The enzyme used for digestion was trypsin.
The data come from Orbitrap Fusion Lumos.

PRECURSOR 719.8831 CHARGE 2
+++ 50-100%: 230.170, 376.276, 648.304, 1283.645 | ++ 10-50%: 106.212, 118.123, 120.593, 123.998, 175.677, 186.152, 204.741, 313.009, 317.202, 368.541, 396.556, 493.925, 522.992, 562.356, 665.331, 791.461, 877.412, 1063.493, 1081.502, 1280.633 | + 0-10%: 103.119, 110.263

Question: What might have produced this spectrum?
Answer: (+229.16)-SSEDQTWK(+229.16)
Assignment confidence: probable

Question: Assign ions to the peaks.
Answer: 376.276 is y1; 562.356 is y2; 791.461 is y4; 317.202 is b1; 648.304 is b4; 877.412 is b6; 1063.493 is b7; 230.170 is cleaved tag